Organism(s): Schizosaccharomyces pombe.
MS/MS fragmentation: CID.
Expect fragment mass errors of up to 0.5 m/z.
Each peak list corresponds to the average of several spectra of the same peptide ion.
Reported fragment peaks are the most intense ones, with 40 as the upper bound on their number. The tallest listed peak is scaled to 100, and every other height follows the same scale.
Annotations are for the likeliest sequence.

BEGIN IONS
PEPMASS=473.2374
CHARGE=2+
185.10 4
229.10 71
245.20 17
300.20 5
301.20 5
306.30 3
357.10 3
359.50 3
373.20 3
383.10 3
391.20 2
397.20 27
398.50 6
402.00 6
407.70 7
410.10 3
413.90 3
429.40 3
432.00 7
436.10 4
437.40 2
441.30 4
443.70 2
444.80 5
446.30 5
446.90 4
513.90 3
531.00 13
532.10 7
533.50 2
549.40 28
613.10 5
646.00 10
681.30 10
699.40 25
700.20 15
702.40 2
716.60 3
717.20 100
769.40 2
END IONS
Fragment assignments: 229.10 y2 +PI, 300.20 y3 +A, 397.20 y4 +P, 702.40 y7 +GTF, 301.20 b3 +ENG, 402.00 b4 +T, 549.40 b5 +F, 646.00 b6 +P, 717.20 b7 +A, 531.00 b5-18, 699.40 b7-18
Putative peptide: ENGTFPAPI (confidence 0.99)
Elemental formula: C43H64N10O14
Calculated mass: 944.4603 Da
Intensity explained: 67%
Bond coverage: 6 of 8
Protein's organism: Schizosaccharomyces pombe